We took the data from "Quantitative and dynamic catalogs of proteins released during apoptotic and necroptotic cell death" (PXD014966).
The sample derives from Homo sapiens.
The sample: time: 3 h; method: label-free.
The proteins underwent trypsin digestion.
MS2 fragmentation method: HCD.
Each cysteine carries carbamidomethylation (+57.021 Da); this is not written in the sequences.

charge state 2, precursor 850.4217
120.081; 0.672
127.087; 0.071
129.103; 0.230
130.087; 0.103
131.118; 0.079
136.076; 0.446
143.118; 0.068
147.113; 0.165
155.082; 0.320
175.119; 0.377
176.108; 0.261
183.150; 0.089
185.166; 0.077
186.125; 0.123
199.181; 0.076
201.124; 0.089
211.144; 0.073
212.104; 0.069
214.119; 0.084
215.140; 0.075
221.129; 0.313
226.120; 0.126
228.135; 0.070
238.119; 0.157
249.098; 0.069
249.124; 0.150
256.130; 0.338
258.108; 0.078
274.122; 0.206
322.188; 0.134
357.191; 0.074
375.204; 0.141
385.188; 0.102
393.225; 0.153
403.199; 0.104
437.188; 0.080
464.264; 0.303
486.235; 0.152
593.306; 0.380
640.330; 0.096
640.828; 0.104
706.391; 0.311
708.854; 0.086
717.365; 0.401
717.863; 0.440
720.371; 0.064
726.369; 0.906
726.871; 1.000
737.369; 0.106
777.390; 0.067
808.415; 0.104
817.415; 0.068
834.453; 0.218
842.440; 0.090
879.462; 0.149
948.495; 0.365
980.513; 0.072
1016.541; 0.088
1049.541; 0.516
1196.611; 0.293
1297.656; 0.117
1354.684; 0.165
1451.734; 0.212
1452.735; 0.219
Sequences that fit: {"FTPGTFTNQIQ[+0.9840]AAFR": "99%"}
Modified residues: deamidation on Q11; Elemental formula: C78H114N20O23; Matched intensity: 72%; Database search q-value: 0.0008; Protein: Small ribosomal subunit protein uS2 (RPSA, P08865); Organism: Homo sapiens; Neutral mass: 1698.829 Da
Assignments: 175.119: y1, 322.188: y2, 393.225: y3, 464.264: y4, 593.306: y5, 706.391: y6, 834.453: y7, 948.495: y8, 1049.541: y9, 1196.611: y10, 1297.656: y11, 1354.684: y12, 1451.734: y13, 726.369: y13^2, 249.124: b2, 403.199: b4, 817.415: y7-NH3, 640.330: y11-H2O^2, 717.365: y13-H2O^2, 717.863: y13-NH3^2, 385.188: b4-H2O, 486.235: b5-H2O, 221.129: a2, 375.204: a4, 127.087: internal-PG-CO, 155.082: internal-PG, 238.119: internal-TPG-H2O, 256.130: internal-TPG, 120.081: immonium F, 640.828: y11-H2O^2 iso1, 726.871: y13^2 iso1, 1452.735: y13 iso1